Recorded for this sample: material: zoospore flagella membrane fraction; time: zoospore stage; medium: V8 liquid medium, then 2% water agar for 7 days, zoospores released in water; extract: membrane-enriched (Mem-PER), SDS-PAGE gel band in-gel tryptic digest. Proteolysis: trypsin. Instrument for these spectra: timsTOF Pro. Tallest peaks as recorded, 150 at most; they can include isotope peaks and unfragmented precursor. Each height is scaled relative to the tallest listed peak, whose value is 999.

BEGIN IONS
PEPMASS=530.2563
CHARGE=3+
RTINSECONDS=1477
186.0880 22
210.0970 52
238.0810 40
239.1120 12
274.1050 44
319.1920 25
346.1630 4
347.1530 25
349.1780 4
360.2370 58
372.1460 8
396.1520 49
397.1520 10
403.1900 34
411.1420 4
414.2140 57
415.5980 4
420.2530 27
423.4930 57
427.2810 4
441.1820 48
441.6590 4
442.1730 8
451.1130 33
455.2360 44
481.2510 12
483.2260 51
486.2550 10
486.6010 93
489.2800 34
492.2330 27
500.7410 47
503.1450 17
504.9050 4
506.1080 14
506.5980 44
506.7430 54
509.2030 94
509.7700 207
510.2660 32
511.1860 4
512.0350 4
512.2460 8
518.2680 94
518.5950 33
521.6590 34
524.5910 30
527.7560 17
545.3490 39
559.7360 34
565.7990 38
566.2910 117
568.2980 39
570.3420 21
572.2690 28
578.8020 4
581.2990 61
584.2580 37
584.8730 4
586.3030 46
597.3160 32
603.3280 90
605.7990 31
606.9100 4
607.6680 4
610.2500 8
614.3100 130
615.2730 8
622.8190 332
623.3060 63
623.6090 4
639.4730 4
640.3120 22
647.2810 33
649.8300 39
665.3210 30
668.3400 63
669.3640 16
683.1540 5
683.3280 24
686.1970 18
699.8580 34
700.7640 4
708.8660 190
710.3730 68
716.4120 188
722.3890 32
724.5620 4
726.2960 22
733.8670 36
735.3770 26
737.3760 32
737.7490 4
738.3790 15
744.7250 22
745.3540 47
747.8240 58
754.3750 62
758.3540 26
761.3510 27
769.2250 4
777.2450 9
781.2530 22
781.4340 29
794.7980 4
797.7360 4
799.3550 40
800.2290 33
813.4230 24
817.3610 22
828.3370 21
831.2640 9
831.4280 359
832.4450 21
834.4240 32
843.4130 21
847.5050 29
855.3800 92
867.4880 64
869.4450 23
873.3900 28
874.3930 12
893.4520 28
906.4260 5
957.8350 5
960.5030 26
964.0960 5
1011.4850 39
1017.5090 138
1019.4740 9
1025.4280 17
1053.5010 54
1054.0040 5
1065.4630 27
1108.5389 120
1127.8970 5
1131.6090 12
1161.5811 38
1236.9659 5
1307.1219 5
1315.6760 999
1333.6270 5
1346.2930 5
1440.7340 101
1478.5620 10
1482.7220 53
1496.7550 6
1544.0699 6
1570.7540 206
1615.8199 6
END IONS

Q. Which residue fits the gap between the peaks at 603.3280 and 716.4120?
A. A difference of 113.0840 is observed; it matches leucine or isoleucine (L/I), residue mass 113.0841.

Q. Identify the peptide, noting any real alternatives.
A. DGTANLWDLNEGKR [very likely]

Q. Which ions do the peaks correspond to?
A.
m/z 186.0880: int. AN
m/z 274.1050: b3
m/z 360.2370: y3
m/z 414.2140: int. NLW
m/z 441.1820: b5-H2O
m/z 489.2800: y4
m/z 500.7410: y8-NH3++
m/z 524.5910: p-NH3+++
m/z 565.7990: y9++
m/z 572.2690: b6
m/z 586.3030: y5-NH3
m/z 603.3280: y5
m/z 614.3100: y10-NH3++
m/z 622.8190: y10++
m/z 649.8300: y11-NH3++
m/z 699.8580: y12-H2O++
m/z 708.8660: y12++
m/z 716.4120: y6
m/z 737.3760: y13++
m/z 758.3540: b7
m/z 813.4230: y7-H2O
m/z 831.4280: y7
m/z 855.3800: b8-H2O
m/z 873.3900: b8
m/z 874.3930: b8 iso1
m/z 1017.5090: y8
m/z 1315.6760: y11

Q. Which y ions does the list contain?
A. y3, y4, y5, y6, y7, y8, y9, y10, y11, y12 and y13.

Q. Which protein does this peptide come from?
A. Guanine nucleotide-binding protein subunit beta-like protein (L914_09883, W2NAI7), residues 232 to 245 (other genes whose proteins hold it: 2).